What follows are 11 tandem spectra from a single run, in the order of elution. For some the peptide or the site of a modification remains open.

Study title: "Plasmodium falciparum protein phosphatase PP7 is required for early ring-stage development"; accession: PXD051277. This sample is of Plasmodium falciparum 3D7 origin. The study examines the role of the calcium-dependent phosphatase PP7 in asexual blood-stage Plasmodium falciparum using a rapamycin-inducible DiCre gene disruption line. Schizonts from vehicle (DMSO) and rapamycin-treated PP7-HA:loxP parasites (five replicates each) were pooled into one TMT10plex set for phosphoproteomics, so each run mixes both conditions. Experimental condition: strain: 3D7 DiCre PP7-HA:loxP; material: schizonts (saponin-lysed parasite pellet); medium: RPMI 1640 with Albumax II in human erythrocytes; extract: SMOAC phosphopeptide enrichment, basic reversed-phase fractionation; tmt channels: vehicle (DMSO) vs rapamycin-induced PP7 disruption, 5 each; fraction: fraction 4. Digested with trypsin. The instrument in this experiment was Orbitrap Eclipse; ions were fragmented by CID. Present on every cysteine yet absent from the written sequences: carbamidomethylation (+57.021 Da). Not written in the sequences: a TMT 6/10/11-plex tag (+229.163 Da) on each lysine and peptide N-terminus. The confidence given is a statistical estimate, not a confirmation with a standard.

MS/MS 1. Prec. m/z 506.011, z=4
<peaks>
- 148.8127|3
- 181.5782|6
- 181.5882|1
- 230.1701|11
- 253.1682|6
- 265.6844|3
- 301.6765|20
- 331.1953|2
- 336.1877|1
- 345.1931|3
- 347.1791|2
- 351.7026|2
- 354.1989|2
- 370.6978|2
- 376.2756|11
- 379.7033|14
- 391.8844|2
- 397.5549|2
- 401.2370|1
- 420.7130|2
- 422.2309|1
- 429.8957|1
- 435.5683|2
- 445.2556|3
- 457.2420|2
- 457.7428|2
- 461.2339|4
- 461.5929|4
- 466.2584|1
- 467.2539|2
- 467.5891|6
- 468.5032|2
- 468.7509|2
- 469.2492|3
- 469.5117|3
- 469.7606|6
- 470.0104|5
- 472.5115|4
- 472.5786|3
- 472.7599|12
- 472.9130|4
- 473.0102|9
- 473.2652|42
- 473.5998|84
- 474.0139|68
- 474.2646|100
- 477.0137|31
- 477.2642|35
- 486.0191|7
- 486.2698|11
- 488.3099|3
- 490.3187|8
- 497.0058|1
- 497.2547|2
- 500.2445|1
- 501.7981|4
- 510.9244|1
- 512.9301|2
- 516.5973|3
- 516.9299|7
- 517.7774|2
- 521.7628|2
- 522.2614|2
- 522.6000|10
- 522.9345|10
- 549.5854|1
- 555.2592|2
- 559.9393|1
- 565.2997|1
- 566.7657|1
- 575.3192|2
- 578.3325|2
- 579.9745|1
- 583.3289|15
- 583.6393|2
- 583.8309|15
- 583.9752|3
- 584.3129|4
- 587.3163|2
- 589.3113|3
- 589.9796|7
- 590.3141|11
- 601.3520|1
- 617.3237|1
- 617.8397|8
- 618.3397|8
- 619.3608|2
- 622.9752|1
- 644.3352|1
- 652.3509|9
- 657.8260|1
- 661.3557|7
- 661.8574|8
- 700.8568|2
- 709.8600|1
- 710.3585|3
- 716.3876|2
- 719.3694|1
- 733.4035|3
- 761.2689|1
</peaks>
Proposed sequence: TRDSS(+79.97)YIRNENK (very likely); else TRDS(+79.97)SYIRNENK (long shot)
Modified residues: phosphorylation on S5 | Matched intensity: 20%
Fragment annotation for the first candidate:
mz,ion
376.2756,y1
490.3187,y2
619.3608,y3
733.4035,y4
445.2556,y5^2+
501.7981,y6^2+
583.3289,y7^2+
301.6765,b3^2+
345.1931,b4^2+
566.7657,b7^2+
601.3520,y3-18
617.8397,y8-98^2+
657.8260,y8-18^2+
661.3557,y9-98^2+
336.1877,b4-18^2+
379.7033,b5-98^2+
461.2339,b6-98^2+
517.7774,b7-98^2+
230.1701,intact tag
583.8309,y7^2+ isotope
618.3397,y8-98^2+ isotope
661.8574,y9-98^2+ isotope

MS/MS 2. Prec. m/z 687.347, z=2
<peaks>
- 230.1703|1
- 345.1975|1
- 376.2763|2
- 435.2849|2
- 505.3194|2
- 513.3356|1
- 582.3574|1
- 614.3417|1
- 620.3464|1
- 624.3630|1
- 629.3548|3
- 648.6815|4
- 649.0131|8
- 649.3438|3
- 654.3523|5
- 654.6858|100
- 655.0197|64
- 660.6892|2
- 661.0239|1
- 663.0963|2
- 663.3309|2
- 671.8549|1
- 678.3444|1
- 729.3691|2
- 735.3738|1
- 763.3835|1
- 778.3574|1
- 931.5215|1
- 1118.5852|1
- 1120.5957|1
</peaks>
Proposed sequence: DYSVS(+79.97)HK (toss-up); else DYS(+79.97)VSHK (long shot)
Fragment annotation for the first candidate:
mz,ion
376.2763,y1
513.3356,y2
345.1975,b1
582.3574,y3-98
931.5215,y6-98
763.3835,b5-98
678.3444,p-18^2+
230.1703,intact tag

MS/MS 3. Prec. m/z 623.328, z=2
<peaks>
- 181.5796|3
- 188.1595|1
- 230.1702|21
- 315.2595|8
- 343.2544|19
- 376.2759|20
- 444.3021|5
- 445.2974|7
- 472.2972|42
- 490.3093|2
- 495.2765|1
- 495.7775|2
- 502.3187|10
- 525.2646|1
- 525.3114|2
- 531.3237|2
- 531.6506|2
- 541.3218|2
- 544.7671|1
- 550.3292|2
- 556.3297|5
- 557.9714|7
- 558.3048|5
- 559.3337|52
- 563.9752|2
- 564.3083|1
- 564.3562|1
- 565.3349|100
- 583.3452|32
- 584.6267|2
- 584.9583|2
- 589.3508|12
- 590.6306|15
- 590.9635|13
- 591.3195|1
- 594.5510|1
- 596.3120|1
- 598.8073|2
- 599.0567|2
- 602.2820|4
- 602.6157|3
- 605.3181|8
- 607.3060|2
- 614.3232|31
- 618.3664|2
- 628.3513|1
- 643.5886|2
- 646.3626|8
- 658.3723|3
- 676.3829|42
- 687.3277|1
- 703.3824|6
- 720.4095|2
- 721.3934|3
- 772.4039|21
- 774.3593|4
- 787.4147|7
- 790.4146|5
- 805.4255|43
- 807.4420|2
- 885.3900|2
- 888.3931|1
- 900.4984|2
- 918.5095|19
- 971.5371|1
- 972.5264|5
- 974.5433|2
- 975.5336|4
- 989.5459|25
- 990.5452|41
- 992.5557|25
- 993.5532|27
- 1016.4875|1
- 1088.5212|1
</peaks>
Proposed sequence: LESSGS(+79.97)K (near certain)
Modified residues: phosphorylation on S6 | Matched intensity: 47%
Fragment annotation:
mz,ion
376.2759,y1
687.3277,y4
774.3593,y5
343.2544,b1
472.2972,b2
559.3337,b3
646.3626,b4
703.3824,b5
445.2974,y2-98
525.2646,y2-18
502.3187,y3-98
589.3508,y4-98
676.3829,y5-98
805.4255,y6-98
885.3900,y6-18
541.3218,b3-18
628.3513,b4-18
772.4039,b6-98
315.2595,a1
444.3021,a2
618.3664,a4
614.3232,p-18^2+
230.1702,intact tag

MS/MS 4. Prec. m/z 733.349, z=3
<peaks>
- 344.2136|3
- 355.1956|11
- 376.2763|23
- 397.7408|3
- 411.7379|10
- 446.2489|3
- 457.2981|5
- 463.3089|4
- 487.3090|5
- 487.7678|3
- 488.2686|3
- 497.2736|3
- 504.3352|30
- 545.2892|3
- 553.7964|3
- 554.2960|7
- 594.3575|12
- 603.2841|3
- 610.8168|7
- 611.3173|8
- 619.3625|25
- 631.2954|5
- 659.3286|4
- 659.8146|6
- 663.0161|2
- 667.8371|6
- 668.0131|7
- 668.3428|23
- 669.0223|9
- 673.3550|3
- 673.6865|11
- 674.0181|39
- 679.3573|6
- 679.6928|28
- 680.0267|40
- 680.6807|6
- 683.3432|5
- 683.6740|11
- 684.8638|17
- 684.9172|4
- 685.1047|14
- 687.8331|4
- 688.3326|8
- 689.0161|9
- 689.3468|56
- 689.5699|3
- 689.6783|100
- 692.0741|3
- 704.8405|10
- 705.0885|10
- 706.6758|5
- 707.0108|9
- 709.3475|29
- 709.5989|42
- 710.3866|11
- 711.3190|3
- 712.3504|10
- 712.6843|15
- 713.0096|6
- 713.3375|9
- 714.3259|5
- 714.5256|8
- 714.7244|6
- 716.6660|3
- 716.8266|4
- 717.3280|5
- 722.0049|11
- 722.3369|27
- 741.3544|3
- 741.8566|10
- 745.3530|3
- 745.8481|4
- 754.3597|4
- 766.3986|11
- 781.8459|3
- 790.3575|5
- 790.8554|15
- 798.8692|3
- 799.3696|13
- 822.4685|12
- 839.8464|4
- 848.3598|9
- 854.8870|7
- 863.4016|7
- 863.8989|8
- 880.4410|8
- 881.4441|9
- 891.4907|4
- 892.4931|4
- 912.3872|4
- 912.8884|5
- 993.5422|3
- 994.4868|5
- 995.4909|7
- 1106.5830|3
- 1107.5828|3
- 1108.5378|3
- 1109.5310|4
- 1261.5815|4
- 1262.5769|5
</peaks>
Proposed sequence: NLHDLS(+79.97)TNNNM(+15.99)DQK (very likely); else NLHDLST(+79.97)NNNM(+15.99)DQK (long shot)
Modified residues: phosphorylation on S6 and oxidation on M11 | Matched intensity: 21%
Fragment annotation for the first candidate:
mz,ion
376.2763,y1
504.3352,y2
619.3625,y3
766.3986,y4
880.4410,y5
994.4868,y6
1108.5378,y7
344.2136,b1
457.2981,b2
594.3575,b3
355.1956,b4^2+
822.4685,b5
411.7379,b5^2+
716.8266,b10^2+
487.3090,y2-17
891.4907,b6-98
446.2489,b6-98^2+
1106.5830,b8-98
553.7964,b8-98^2+
610.8168,b9-98^2+
667.8371,b10-98^2+
741.3544,b11-98^2+
798.8692,b12-98^2+
611.3173,b9-98^2+ isotope
717.3280,b10^2+ isotope
892.4931,b6-98 isotope
1107.5828,b8-98 isotope

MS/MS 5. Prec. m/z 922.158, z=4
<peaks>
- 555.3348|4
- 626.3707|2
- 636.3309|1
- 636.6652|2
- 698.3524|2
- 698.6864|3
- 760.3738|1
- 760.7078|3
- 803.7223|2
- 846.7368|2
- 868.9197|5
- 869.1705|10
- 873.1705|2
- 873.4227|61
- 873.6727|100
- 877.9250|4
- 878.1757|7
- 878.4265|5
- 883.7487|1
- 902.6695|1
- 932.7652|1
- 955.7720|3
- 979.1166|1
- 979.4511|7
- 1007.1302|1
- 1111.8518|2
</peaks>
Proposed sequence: EIT(+79.97)AS(+79.97)EEEEGEGEGEREGEEEEEKK (toss-up)
Fragment annotation:
mz,ion
636.3309,y12^3+
698.3524,y14^3+
760.3738,y16^3+
555.3348,b3-98
626.3707,b4-98
636.6652,y12^3+ isotope
698.6864,y14^3+ isotope

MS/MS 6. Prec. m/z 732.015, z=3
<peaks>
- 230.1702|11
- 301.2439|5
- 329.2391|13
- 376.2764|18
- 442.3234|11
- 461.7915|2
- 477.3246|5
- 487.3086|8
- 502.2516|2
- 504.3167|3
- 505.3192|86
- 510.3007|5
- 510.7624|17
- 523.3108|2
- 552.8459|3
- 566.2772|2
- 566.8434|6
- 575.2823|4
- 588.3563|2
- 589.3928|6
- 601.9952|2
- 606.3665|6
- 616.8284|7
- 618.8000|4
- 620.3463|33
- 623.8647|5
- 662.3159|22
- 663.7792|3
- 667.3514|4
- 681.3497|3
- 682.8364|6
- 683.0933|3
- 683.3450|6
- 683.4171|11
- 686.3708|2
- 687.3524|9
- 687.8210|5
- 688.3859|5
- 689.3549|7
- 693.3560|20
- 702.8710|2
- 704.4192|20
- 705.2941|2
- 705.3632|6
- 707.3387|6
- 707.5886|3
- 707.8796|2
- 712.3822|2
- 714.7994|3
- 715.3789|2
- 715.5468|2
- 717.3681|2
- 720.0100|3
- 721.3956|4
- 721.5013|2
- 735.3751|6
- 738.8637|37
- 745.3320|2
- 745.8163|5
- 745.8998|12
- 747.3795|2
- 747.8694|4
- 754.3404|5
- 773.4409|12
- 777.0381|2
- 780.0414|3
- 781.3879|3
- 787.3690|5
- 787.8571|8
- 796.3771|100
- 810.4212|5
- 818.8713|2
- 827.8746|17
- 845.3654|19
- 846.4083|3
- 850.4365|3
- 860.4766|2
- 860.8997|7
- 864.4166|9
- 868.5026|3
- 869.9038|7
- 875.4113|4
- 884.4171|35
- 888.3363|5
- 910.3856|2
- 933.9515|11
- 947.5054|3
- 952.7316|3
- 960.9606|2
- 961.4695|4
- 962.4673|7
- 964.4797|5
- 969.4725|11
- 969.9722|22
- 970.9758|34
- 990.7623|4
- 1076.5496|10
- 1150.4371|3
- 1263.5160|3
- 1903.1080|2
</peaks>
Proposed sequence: VLFDS(+79.97)SSEREDDEK (near certain)
Modified residues: phosphorylation on S5 | Matched intensity: 62%
Fragment annotation:
mz,ion
376.2764,y1
505.3192,y2
620.3463,y3
735.3751,y4
864.4166,y5
510.7624,y6^2+
575.2823,y7^2+
618.8000,y8^2+
662.3159,y9^2+
745.8163,y10^2+
329.2391,b1
442.3234,b2
589.3928,b3
704.4192,b4
787.8571,b11^2+
845.3654,b12^2+
487.3086,y2-18
717.3681,y4-18
846.4083,y5-18
502.2516,y6-17^2+
566.2772,y7-18^2+
754.3404,y11-98^2+
827.8746,y12-98^2+
884.4171,y13-98^2+
773.4409,b5-98
860.4766,b6-98
947.5054,b7-98
1076.5496,b8-98
616.8284,b9-98^2+
681.3497,b10-98^2+
738.8637,b11-98^2+
796.3771,b12-98^2+
860.8997,b13-98^2+
301.2439,a1
230.1702,intact tag

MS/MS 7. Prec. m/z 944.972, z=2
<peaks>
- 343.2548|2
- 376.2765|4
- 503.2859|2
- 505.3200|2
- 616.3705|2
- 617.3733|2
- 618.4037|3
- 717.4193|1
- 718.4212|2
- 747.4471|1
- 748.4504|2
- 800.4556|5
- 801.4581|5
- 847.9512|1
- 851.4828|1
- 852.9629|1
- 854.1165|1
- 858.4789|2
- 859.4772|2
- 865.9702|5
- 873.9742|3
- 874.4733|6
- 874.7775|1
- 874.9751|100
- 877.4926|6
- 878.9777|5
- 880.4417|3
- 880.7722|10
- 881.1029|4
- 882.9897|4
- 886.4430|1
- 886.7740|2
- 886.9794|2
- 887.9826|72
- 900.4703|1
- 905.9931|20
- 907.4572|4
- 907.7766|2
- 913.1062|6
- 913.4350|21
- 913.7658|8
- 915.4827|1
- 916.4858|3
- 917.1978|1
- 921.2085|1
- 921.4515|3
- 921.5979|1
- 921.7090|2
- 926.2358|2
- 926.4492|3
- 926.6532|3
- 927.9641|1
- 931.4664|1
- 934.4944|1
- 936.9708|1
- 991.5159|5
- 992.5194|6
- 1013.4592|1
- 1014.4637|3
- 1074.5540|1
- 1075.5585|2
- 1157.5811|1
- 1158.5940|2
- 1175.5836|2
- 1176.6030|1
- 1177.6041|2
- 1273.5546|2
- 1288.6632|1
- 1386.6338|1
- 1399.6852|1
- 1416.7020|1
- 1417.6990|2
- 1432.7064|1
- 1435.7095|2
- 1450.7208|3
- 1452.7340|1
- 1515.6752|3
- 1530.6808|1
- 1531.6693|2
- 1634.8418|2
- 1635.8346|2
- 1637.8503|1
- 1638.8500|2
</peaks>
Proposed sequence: ICITT(+79.97)DEEIEK (very likely)
Modified residues: phosphorylation on T5 | Matched intensity: 11%
Fragment annotation:
mz,ion
376.2765,y1
505.3200,y2
618.4037,y3
747.4471,y4
991.5159,y6
343.2548,b1
503.2859,b2
616.3705,b3
717.4193,b4
1013.4592,b6
858.4789,y5-18
1074.5540,y7-98
800.4556,b5-98
915.4827,b6-98
801.4581,b5-98 isotope
992.5194,y6 isotope

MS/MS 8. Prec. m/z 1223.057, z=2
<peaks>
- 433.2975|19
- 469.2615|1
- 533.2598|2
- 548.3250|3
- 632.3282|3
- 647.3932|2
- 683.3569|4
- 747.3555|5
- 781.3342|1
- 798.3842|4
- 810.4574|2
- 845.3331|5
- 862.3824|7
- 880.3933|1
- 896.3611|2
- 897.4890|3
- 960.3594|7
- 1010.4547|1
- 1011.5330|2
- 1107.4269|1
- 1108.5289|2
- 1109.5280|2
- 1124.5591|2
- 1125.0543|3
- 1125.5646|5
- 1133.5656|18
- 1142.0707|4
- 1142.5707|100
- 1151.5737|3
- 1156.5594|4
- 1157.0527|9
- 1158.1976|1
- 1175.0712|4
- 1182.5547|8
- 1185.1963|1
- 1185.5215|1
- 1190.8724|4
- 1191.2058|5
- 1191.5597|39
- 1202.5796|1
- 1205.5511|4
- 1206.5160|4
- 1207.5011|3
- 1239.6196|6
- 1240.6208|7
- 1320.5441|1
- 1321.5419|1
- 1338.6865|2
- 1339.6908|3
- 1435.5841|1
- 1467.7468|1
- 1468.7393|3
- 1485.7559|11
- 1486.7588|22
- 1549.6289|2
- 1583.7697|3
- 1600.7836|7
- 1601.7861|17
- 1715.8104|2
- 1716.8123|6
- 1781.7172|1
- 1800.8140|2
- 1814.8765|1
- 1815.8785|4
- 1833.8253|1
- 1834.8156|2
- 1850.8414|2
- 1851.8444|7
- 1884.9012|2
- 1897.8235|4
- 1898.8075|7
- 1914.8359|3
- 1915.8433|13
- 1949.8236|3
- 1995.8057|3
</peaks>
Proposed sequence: SM(+15.99)S(+79.97)VDDFVNNNSYVDGK (toss-up); else S(+79.97)M(+15.99)SVDDFVNNNSYVDGK (toss-up)
Fragment annotation for the first candidate:
mz,ion
433.2975,y2
548.3250,y3
647.3932,y4
810.4574,y5
897.4890,y6
1011.5330,y7
1239.6196,y9
1338.6865,y10
1485.7559,y11
1600.7836,y12
1715.8104,y13
1814.8765,y14
845.3331,b5
960.3594,b6
1107.4269,b7
1320.5441,b9
1467.7468,y11-18
1468.7393,y11-17
1583.7697,y12-17
533.2598,b3-98
632.3282,b4-98
747.3555,b5-98
781.3342,b5-64
862.3824,b6-98
896.3611,b6-64
1108.5289,b8-98
1914.8359,b15-98
1995.8057,b15-17
1109.5280,b8-98 isotope
1240.6208,y9 isotope
1321.5419,b9 isotope
1339.6908,y10 isotope

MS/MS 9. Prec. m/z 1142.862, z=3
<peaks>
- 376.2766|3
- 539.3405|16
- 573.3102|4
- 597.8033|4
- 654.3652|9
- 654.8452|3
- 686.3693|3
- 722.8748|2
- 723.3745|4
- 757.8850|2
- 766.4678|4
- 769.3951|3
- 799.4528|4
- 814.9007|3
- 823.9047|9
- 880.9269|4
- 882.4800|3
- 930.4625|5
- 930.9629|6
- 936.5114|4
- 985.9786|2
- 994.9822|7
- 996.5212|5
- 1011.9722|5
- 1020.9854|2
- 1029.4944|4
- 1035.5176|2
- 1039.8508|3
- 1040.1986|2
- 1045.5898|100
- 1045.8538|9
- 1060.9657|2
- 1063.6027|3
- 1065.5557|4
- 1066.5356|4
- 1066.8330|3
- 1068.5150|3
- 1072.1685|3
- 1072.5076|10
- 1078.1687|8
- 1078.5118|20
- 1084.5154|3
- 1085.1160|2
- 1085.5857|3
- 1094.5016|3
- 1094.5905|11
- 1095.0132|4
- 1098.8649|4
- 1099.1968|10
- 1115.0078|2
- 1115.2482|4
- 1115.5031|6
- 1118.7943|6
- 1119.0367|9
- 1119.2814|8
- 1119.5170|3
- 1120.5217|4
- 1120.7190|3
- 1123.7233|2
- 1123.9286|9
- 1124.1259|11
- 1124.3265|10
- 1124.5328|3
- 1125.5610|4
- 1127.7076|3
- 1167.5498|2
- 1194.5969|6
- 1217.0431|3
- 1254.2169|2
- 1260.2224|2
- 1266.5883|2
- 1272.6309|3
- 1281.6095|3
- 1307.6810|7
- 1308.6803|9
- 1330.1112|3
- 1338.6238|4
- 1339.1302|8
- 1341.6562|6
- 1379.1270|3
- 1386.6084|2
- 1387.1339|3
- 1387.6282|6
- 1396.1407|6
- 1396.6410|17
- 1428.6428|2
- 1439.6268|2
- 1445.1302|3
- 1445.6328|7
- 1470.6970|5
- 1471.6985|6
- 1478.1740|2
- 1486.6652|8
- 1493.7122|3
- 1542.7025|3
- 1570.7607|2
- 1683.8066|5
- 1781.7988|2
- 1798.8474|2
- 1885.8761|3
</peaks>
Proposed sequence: DINNIHEEIHSNNVES(+79.97)FENLDDYK (near certain)
Modified residues: phosphorylation on S16 | Matched intensity: 23%
Fragment annotation:
mz,ion
376.2766,y1
539.3405,y2
654.3652,y3
769.3951,y4
882.4800,y5
996.5212,y6
1125.5610,y7
1272.6309,y8
1439.6268,y9
1781.7988,y12
686.3693,b4
799.4528,b5
936.5114,b6
1065.5557,b7
1194.5969,b8
597.8033,b8^2+
1307.6810,b9
722.8748,b10^2+
1387.1339,b21^2+
1341.6562,y9-98
1470.6970,y10-98
1683.8066,y12-98
814.9007,b12-17^2+
985.9786,b15-17^2+
723.3745,b10^2+ isotope
1308.6803,b9 isotope
1387.6282,b21^2+ isotope
1471.6985,y10-98 isotope

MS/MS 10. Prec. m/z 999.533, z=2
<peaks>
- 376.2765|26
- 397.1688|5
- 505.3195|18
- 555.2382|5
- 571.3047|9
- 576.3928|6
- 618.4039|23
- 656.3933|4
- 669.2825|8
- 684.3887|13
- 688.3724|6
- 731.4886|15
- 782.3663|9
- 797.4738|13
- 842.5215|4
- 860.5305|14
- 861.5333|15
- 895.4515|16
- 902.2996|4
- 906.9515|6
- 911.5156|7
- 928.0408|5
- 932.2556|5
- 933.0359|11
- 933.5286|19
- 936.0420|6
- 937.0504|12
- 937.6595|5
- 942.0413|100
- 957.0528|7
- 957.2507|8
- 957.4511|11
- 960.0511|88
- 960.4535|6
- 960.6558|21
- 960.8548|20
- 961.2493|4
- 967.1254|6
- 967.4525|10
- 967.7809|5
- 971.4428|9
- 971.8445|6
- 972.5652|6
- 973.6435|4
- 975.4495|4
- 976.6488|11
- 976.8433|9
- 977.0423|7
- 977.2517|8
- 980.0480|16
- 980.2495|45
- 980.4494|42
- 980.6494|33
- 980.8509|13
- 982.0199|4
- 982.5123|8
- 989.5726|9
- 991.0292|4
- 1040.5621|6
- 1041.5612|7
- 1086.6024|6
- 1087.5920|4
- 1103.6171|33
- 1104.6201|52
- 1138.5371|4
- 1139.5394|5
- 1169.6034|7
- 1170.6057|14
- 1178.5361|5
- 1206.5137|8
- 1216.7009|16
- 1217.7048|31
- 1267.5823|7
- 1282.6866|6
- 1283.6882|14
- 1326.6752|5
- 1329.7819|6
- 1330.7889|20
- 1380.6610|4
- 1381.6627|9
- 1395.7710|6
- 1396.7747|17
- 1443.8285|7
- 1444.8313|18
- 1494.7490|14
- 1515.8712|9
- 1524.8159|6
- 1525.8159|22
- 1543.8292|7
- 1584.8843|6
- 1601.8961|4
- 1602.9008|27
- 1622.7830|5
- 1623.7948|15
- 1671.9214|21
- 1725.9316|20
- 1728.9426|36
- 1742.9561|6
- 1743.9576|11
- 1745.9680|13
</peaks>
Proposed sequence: S(+79.97)SANLINEEIIEK (very likely)
Modified residues: phosphorylation on S1 | Matched intensity: 26%
Fragment annotation:
mz,ion
376.2765,y1
505.3195,y2
618.4039,y3
731.4886,y4
860.5305,y5
989.5726,y6
1103.6171,y7
1216.7009,y8
1329.7819,y9
1443.8285,y10
1601.8961,y12
397.1688,b1
555.2382,b3
669.2825,b4
782.3663,b5
895.4515,b6
1138.5371,b8
1267.5823,b9
1380.6610,b10
1622.7830,b12
842.5215,y5-18
656.3933,y9-18^2+
1584.8843,y12-17
571.3047,b4-98
684.3887,b5-98
797.4738,b6-98
911.5156,b7-98
1040.5621,b8-98
1169.6034,b9-98
1282.6866,b10-98
1395.7710,b11-98
1524.8159,b12-98
991.0292,p-17^2+
861.5333,y5 isotope
1041.5612,b8-98 isotope
1139.5394,b8 isotope

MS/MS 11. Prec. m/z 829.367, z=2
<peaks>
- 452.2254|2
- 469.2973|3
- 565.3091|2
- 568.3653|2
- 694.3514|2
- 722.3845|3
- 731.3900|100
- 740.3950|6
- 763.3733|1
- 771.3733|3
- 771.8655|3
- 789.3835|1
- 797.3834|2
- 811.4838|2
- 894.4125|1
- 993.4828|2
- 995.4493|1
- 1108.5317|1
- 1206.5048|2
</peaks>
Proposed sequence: IGS(+79.97)VMS(+79.97)EIYNR (very likely)
Modified residues: phosphorylation on S3 and phosphorylation on S6 | Matched intensity: 14%
Fragment annotation:
mz,ion
452.2254,y3
565.3091,y4
694.3514,y5
797.3834,b5
1206.5048,b8
763.3733,y6-98
894.4125,y7-98
993.4828,y8-98
469.2973,b3-98
568.3653,b4-98
995.4493,b7-98
1108.5317,b8-98